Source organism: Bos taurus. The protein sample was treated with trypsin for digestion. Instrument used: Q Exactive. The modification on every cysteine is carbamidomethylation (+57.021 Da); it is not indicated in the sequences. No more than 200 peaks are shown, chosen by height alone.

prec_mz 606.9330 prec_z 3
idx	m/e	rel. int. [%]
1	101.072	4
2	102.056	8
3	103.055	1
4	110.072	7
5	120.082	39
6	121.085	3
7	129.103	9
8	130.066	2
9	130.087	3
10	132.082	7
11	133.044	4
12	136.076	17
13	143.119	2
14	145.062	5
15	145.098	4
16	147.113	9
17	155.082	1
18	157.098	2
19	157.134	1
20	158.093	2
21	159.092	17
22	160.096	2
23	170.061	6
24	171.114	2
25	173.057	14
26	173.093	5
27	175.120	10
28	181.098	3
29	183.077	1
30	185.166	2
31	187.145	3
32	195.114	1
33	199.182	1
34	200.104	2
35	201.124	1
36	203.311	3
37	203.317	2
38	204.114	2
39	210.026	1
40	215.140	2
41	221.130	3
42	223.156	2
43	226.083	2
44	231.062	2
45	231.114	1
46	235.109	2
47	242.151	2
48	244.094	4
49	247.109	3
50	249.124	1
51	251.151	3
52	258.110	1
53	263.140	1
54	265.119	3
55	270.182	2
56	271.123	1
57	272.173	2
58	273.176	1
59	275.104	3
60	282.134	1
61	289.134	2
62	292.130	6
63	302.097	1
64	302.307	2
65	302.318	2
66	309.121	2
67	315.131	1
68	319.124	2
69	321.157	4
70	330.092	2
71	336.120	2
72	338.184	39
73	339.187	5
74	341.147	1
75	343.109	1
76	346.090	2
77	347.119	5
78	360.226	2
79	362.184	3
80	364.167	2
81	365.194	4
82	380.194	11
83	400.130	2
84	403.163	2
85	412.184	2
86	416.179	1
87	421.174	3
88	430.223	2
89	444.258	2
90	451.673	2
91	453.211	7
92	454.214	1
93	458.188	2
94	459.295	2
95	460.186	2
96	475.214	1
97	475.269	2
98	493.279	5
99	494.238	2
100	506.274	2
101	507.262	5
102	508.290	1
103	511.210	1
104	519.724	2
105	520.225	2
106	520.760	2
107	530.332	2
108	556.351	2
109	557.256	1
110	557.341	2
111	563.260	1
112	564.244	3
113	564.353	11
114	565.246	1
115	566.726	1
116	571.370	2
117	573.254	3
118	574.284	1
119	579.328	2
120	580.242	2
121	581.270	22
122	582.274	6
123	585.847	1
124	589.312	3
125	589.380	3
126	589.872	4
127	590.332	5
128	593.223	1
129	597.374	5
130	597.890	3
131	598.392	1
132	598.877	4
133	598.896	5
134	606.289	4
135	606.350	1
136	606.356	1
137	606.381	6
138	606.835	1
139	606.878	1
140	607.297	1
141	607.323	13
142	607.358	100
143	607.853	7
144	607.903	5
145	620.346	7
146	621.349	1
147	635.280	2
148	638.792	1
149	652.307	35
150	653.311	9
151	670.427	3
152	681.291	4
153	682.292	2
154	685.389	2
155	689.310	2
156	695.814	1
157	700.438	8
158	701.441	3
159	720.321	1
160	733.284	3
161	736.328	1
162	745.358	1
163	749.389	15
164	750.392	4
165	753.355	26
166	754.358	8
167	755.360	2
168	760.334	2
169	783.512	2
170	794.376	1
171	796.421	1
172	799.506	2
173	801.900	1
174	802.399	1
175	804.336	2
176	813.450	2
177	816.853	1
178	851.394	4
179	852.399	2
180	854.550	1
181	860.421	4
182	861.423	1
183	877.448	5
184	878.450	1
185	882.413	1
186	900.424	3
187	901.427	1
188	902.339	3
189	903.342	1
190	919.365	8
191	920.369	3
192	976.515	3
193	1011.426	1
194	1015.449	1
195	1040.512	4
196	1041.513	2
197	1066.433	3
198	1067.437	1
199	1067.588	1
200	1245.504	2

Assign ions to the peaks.
y1 (175.120), y2 (338.184), y3 (453.211), y4 (581.270), y5 (652.307), y6 (753.355), y7 (900.424), y8 (1015.449), y10 (1245.504), y13^2 (816.853), b2 (347.119), b3 (475.214), b4 (574.284), b5 (689.310), b6 (804.336), b7 (919.365), b7^2 (460.186), b8 (1066.433), y1-NH3 (158.093), y2-NH3 (321.157), y4-H2O (563.260), y4-NH3 (564.244), y4-H2O^2 (282.134), y5-NH3 (635.280), y6-NH3 (736.328), y7-H2O (882.413), b3-NH3 (458.188), b4-NH3 (557.256), b7-NH3 (902.339), b7-NH3^2 (451.673), a2 (319.124), internal TA-CO (145.098), internal TA-H2O (155.082), internal TA (173.093), internal AQ (200.104), internal FT-CO (221.130), internal DD (231.062), internal FT-H2O (231.114), internal QD (244.094), internal FT (249.124), internal CK (289.134), internal AQD (315.131), internal DDD (346.090), internal TAQD (416.179), imm. Q (101.072), imm. F (120.082), imm. C(cam) (133.044), imm. Y (136.076), imm. W (159.092), imm. F iso1 (121.085), imm. W iso1 (160.096), y2 iso1 (339.187), y3 iso1 (454.214), y4-NH3 iso1 (565.246), y4 iso1 (582.274), y5 iso1 (653.311), y6 iso1 (754.358), y6 iso2 (755.360), y7 iso1 (901.427), b7-NH3 iso1 (903.342), b7 iso1 (920.369), b8 iso1 (1067.437)

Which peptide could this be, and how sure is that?
WCKVDDDFTAQDYR (high)

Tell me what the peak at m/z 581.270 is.
Peak at m/z 581.270, assigned y4: the last 4 residues (QDYR), charge 1+.

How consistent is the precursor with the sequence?
The theoretical value, m/z 606.9299, yields a relative error of +5.1 ppm.